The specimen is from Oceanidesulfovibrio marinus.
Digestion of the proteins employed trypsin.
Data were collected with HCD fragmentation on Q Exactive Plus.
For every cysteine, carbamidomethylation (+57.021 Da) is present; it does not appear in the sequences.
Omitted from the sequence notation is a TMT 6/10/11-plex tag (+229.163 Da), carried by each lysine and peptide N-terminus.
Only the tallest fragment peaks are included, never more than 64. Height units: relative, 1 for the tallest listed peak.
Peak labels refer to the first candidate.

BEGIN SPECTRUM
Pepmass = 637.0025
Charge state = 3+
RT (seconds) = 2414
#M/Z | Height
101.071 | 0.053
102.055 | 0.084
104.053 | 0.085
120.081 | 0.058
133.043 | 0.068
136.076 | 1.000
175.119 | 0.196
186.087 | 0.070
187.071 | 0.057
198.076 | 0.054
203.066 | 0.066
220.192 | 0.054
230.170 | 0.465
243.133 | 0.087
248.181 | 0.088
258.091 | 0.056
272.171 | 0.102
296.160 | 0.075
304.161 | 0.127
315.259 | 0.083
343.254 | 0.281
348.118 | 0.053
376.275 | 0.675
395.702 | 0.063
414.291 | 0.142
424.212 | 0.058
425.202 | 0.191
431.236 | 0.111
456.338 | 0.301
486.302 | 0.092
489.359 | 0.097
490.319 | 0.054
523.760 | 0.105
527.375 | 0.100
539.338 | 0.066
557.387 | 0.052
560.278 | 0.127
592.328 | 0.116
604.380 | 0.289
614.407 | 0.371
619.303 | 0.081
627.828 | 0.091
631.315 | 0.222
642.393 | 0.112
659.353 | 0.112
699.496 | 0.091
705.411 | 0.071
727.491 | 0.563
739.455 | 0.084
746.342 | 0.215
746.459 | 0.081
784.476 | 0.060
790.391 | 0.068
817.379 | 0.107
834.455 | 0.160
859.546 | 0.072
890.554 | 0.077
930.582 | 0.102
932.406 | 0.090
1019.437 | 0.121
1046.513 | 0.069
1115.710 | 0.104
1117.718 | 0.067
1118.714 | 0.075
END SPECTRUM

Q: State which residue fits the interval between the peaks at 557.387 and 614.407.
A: The spacing comes out at 57.020. That corresponds to glycine (G), residue mass 57.021.

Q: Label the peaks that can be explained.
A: 175.119 [y(1) +R] | 431.236 [y(3) +QQ] | 560.278 [y(4) +E] | 631.315 [y(5) +A] | 746.342 [y(6) +D] | 817.379 [y(7) +A] | 932.406 [y(8) +D] | 1019.437 [y(9) +S] | 343.254 [b(1) +I] | 456.338 [b(2) +L] | 557.387 [b(3) +T] | 614.407 [b(4) +G] | 727.491 [b(5) +L] | 890.554 [b(6) +Y] | 315.259 [a(1)] | 699.496 [a(5)] | 187.071 [internal DA] | 203.066 [internal SD] | 101.071 [Imm-Q] | 102.055 [Imm-E] | 136.076 [Imm-Y] | 230.170 [whole tag]

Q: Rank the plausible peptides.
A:
1. ILTGLYSDADAEQQR (99%)